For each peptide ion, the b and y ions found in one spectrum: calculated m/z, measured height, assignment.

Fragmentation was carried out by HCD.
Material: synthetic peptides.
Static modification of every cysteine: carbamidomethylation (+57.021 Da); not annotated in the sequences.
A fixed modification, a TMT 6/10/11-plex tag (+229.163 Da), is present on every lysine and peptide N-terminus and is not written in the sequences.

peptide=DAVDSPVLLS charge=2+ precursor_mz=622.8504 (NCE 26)
913.4828; 1000 (b7)
1026.5669; 510 (b8)
717.3616; 240 (b5)
219.1339; 100 (y2)
630.3297; 90 (b4)
515.3027; 40 (b3)
332.2180; 20 (y3)
814.4144; 20 (b6)

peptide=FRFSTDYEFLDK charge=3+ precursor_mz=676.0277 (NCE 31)
492.2610; 1000 (b6(2+))
638.3140; 480 (b8(2+))
491.3027; 400 (y2)
376.2757; 320 (y1)
711.8482; 300 (b9(2+))
604.3867; 290 (y3)
1043.5610; 290 (y6)
751.4551; 250 (y4)
825.9037; 210 (b11(2+))
768.3903; 130 (b10(2+))
573.7927; 90 (b7(2+))
1275.6207; 90 (b8)
880.4977; 70 (y5)
983.5148; 60 (b6)
267.1735; 30 (b2(2+))
1422.6891; 30 (b9)
302.6970; 20 (y3(2+))
376.2312; 20 (y4(2+))
825.4222; 20 (y11(2+))
1146.5781; 20 (b7)
1259.6357; 20 (y8)
384.2237; 10 (b4(2+))
434.7476; 10 (b5(2+))
1158.5880; 10 (y7)

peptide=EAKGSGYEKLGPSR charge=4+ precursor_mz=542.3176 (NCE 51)
175.1190; 1000 (y1)
359.2128; 850 (b1)
416.2252; 550 (y4)
430.2499; 300 (b2)
494.7950; 260 (b6(2+))
529.3093; 240 (y5)
640.8480; 150 (b8(2+))
466.2843; 140 (b5(2+))
394.2575; 80 (b3(2+))
576.3267; 80 (b7(2+))
443.7872; 70 (y6(2+))
546.6537; 60 (b9(3+))
262.1510; 50 (y2)
422.7683; 50 (b4(2+))
886.5671; 40 (y6)
1379.7480; 40 (y11)
1235.6946; 30 (y9)
1280.6887; 30 (b8)
1322.7266; 30 (y10)
618.3509; 20 (y9(2+))
787.5078; 20 (b3)
661.8669; 10 (y10(2+))

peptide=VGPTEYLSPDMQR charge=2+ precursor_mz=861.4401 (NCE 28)
434.2180; 1000 (y3)
329.2386; 640 (b1)
1288.6622; 430 (b10)
1393.6416; 360 (y12)
1076.5825; 310 (b8)
386.2601; 260 (b2)
989.5505; 210 (b7)
175.1190; 200 (y1)
713.4031; 200 (b5)
846.4138; 190 (y7)
1336.6201; 160 (y11)
733.3298; 150 (y6)
876.4664; 140 (b6)
1009.4772; 140 (y8)
646.2977; 130 (y5)
1547.7614; 50 (b12)
303.1775; 40 (y2)
584.3605; 40 (b4)
1138.5198; 40 (y9)
1419.7028; 30 (b11)

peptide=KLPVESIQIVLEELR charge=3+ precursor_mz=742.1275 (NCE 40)
556.8576; 1000 (b6(2+))
677.4290; 890 (b8(2+))
513.3416; 880 (b5(2+))
350.7597; 580 (b2(2+))
288.2030; 540 (y2)
758.4407; 430 (y6)
175.1190; 410 (y1)
294.2177; 390 (b1(2+))
448.8203; 370 (b4(2+))
999.5833; 370 (y8)
871.5247; 360 (y7)
613.3997; 350 (b7(2+))
587.4281; 340 (b1)
659.3723; 280 (y5)
700.5121; 240 (b2)
1524.8632; 220 (y13)
733.9709; 210 (b9(2+))
417.2456; 190 (y3)
1112.6674; 190 (y9)
1199.6995; 190 (y10)
399.2861; 160 (b3(2+))
1328.7421; 140 (y11)
546.2882; 120 (y4)
1025.6759; 110 (b5)
783.5052; 70 (b10(2+))
896.6334; 60 (b4)
1225.7920; 60 (b7)
1353.8506; 40 (b8)
1637.9473; 40 (y14)
1427.8104; 30 (y12)
797.5649; 20 (b3)

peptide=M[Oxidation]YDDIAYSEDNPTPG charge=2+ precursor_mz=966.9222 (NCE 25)
173.0921; 1000 (y2)
954.4440; 430 (b6)
1117.5073; 400 (b7)
1562.6519; 320 (b11)
883.4069; 210 (b5)
371.1925; 200 (y4)
1448.6089; 140 (b10)
770.3228; 100 (b4)
1333.5819; 90 (b9)
1760.7523; 90 (b13)
1204.5393; 70 (b8)
655.2959; 40 (b3)
377.2056; 30 (b1)
485.2354; 30 (y5)
816.3370; 30 (y8)

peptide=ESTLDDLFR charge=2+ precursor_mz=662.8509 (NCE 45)
175.1190; 1000 (y1)
435.2714; 690 (y3)
890.4305; 410 (b6)
550.2984; 340 (y4)
547.2925; 290 (b3)
359.2128; 270 (b1)
775.4035; 180 (b5)
446.2448; 130 (b2)
322.1874; 110 (y2)
660.3766; 70 (b4)
966.4891; 50 (y8)
665.3253; 30 (y5)
1150.5829; 30 (b8)
778.4094; 20 (y6)
1003.5145; 20 (b7)
879.4570; 10 (y7)

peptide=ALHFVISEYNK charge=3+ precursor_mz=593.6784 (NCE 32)
349.7130; 1000 (b4(2+))
399.2472; 640 (b5(2+))
869.4566; 530 (y5)
276.1788; 520 (b3(2+))
551.3503; 480 (b3)
490.3187; 370 (y2)
653.3820; 360 (y3)
982.5406; 270 (y6)
782.4246; 170 (y4)
376.2757; 150 (y1)
455.7892; 150 (b6(2+))
698.4187; 150 (b4)
797.4871; 120 (b5)
414.2914; 110 (b2)
499.3052; 60 (b7(2+))
563.8265; 50 (b8(2+))
1081.6091; 50 (y7)
910.5712; 30 (b6)
301.2073; 20 (b1)
327.1946; 20 (y3(2+))
1126.6458; 10 (b8)